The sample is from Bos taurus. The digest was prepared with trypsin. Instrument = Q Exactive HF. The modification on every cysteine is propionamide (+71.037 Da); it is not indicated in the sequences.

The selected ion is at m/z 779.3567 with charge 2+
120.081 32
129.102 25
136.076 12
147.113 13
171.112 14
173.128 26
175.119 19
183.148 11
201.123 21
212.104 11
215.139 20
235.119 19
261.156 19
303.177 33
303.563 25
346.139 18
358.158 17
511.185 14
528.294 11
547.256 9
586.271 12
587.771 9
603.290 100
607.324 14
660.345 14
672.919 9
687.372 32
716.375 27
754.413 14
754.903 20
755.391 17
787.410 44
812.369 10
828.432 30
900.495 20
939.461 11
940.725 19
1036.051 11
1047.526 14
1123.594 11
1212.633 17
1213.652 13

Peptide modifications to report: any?
Yes. The peptide carries the following: oxidation on M4 and oxidation on M5.

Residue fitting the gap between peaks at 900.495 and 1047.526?
The gap is 147.031, which matches methionine (M) with oxidation, residue mass 147.035.

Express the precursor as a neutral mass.
1556.699 Da, from (m/z − 1.00728) × 2.

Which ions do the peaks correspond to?
immonium F at 120.08, y1-H2O at 129.10, y1 at 147.11, y2 at 261.16, b3-H2O at 346.14, b4 at 511.19, y5-NH3 at 586.27, y5 at 603.29, y6 at 716.38, y7 at 787.41, y8 at 900.50, y9 at 1047.53

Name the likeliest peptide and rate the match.
DTFM(ox)M(ox)IALPNMNK (confident)

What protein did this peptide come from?
Kynurenine 3-monooxygenase (KMO, A0A3Q1M294), residues 219 to 231.

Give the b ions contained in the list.
b4.

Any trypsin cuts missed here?
The peptide contains none.

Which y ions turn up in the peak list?
y1, y2, y5, y6, y7, y8 and y9.